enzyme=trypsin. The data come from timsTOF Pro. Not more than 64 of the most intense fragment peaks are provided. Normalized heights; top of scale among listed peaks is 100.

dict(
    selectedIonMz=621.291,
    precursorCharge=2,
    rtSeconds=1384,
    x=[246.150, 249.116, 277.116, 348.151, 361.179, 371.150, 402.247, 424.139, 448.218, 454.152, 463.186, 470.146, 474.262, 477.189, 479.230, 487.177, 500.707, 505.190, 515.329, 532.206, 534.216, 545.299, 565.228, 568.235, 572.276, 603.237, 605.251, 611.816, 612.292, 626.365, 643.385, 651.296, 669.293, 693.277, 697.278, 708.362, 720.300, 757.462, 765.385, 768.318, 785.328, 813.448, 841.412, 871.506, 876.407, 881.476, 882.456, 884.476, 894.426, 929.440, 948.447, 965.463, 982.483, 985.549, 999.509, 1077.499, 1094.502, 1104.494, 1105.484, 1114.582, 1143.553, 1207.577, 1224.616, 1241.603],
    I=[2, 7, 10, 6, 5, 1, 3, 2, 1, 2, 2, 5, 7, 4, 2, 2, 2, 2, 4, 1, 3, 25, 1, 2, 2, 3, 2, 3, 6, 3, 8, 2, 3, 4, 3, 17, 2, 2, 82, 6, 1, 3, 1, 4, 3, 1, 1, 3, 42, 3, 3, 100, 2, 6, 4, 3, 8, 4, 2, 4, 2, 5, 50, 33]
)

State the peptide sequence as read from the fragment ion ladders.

Given a precursor m/z of 621.291 and a charge of 2+, the neutral mass equals 1240.567 Da.

y ladder, read from the C-terminal end, beginning with water plus a proton (19.018):
y2 246.150: +227.132 = tentatively A + R, or L/I + N, or Q + V, order unknown
y3 361.179: +115.029 = D
y4 474.262: +113.083 = L/I
y5 545.299: +71.037 = A
y6 708.362: +163.063 = Y
y7 765.385: +57.023 = G
y8 894.426: +129.041 = E
y9 965.463: +71.037 = A
y10 1094.502: +129.039 = E
Interval from the last y ion to the full peptide (MH+): 147.07 = F

In the b series, reading runs from the N-terminus and begins at a proton (1.007):
b2 277.116: +276.109 = tentatively E + F, order unknown
b3 348.151: +71.035 = A
b4 477.189: +129.038 = E
b5 534.216: +57.027 = G
b6 697.278: +163.062 = Y
b7 768.318: +71.040 = A

Putting the steps together: FEAEGYALD[227.132 Da]. This is not a full sequence. Read L as L or I.

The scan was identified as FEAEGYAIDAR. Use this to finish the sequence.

The gap of 227.132 is AR, calculated 227.138.
Total: 1240.572 Da calculated, 1240.567 Da from the precursor.

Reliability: 99%
Fragment matches:
* 965.463 = y9+
* 765.385 = y7+
* 894.426 = y8+
* 545.299 = y5+
* 708.362 = y6+
* 277.116 = b2+
* 1094.502 = y10+
* 474.262 = y4+
* 348.151 = b3+
* 768.318 = b7+
* 612.292 = prec-H2O++
* 361.179 = y3+
* 477.189 = b4+
* 948.447 = y9-NH3+
* 534.216 = b5+
* 697.278 = b6+
* 876.407 = y8-H2O+
* 246.150 = y2+
Apparently also in the isolation window: QENDLQINIR (2+, m/z 621.82): b4+ 487.177, y4+ 515.329, y5+ 643.385, y9+ 1114.582